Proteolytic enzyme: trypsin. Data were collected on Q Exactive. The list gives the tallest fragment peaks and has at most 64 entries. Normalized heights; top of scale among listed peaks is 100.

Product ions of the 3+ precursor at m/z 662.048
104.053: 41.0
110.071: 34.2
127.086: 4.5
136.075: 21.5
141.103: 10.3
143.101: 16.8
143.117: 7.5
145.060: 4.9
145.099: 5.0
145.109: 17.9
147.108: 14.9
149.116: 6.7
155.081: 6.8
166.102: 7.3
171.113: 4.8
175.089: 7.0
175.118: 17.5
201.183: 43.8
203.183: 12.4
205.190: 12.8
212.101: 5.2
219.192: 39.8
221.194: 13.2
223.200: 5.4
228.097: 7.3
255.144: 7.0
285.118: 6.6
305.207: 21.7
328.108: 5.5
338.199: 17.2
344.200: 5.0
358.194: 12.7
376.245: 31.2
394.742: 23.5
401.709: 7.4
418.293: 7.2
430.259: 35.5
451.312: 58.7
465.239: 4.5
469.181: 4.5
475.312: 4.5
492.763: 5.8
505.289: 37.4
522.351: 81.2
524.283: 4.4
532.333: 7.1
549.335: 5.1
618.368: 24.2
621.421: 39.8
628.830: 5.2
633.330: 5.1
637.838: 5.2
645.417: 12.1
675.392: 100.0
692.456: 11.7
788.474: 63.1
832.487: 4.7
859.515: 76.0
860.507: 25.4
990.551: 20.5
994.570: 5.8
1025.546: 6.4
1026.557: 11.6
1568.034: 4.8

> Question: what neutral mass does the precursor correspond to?
The m/z less the proton mass (1.00728), all multiplied by 3, is 1983.122 Da.

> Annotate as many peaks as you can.
m/z 451.31: y1
m/z 522.35: y2
m/z 621.42: y3
m/z 692.46: y4
m/z 994.57: y8
m/z 376.25: b1
m/z 505.29: b2
m/z 618.37: b3
m/z 675.39: b4
m/z 788.47: b5
m/z 859.52: b6
m/z 990.55: b7
m/z 143.12: internal-IG-CO
m/z 145.06: internal-GS
m/z 171.11: internal-IG
m/z 104.05: imm(M)

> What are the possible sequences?
[+304.2054]-AEIGIAMGSGTAVAK[+304.2054] - 99%

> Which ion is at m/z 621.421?
The peak at m/z 621.421 belongs to y3, i.e. the last 3 residues (VAK), charge 1+.